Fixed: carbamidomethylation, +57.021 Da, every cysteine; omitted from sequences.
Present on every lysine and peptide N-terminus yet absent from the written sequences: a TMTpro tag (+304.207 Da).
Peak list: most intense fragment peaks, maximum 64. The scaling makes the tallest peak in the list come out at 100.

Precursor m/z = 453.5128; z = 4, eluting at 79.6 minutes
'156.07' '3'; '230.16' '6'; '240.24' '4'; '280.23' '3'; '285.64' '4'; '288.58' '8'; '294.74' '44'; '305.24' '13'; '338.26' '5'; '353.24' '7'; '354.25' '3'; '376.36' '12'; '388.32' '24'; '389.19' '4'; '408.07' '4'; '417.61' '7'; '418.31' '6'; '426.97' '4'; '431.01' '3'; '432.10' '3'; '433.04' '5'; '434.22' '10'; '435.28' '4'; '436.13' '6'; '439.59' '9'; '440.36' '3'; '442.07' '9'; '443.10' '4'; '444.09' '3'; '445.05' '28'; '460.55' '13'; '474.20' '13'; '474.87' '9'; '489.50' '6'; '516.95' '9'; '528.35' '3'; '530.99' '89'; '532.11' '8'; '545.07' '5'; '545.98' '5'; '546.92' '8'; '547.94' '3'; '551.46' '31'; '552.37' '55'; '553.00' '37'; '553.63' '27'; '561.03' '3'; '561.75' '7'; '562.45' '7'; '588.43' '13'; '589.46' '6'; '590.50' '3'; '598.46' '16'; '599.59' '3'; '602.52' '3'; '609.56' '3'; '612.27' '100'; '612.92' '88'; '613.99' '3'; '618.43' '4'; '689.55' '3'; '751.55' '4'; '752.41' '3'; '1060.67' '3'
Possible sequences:
#1 RDEELIYHK (almost certain)
Modifications: only the fixed ones
Formula: C69[13C]14H133N17[15N]4O23
Cleavages seen: 6 of 8
Protein: Endothelin-converting enzyme 1 (ECE1, P42892)
Position in protein: 325-333
Observed mass: 1810.022 Da
Fragment annotation:
588.43	y2 +HK
294.74	y2++
751.55	y3 +Y
376.36	y3++
489.50	y5++ +LI
553.63	y6++ +E
618.43	y7++ +E
288.58	b2++ +RD
353.24	b3++ +E
474.20	b5++ +EL
1060.67	b6 +I
530.99	b6++
612.27	b7++ +Y
434.22	y1-NH3
435.28	y1-NH3 iso1
589.46	y2 iso1
752.41	y3 iso1

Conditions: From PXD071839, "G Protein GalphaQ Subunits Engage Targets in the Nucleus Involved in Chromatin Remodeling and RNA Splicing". Species sampled: Homo sapiens. Sample conditions: strain: HEK293A; material: cells; extract: streptavidin pulldown of biotinylated proteins; multiplexed conditions: Galphaq(Q209L)-TurboID, Galphaq(wild type)-TurboID, TurboID-CaaX control. Proteolysis was carried out with trypsin. Acquired on Orbitrap Fusion with CID. MS2 resolution: low (0.5 m/z tolerance).